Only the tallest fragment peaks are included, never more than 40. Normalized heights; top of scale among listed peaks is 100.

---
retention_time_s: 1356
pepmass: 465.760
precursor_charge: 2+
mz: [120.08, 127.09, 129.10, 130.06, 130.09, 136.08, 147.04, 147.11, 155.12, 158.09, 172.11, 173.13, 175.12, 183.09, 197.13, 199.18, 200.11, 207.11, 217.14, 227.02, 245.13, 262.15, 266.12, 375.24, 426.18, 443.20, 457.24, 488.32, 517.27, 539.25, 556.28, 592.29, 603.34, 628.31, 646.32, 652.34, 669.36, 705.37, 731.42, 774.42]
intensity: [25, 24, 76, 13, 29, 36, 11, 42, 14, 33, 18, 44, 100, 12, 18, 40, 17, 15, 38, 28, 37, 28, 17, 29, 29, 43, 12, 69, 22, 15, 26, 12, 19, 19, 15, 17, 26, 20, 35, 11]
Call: [Carbamyl]-RQDLLSR
ID confidence: probable
Also possible: none found
Modifications: carbamylation on the N-terminus | Monoisotopic mass: 929.5043 Da | Intensity explained: 44% | Cleavages seen: 6 of 6 | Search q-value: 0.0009 | Order not fixed by the main ion series: none
Peak identities: 158.09 -> y1-NH3; 175.12 -> y1; 200.11 -> b1; 245.13 -> y2-NH3; 262.15 -> y2; 375.24 -> y3; 426.18 -> b3-NH3; 443.20 -> b3; 457.24 -> parent-NH3++; 488.32 -> y4; 539.25 -> b4-NH3; 556.28 -> b4; 603.34 -> y5; 652.34 -> b5-NH3; 669.36 -> b5

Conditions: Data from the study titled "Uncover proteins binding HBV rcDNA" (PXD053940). The sample was prepared from Homo sapiens. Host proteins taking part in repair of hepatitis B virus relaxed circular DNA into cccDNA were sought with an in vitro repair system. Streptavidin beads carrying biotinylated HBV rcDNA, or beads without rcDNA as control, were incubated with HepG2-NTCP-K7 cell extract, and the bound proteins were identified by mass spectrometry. Digestion enzyme: trypsin. Spectra were acquired by HCD fragmentation; the instrument was Orbitrap Exploris 480.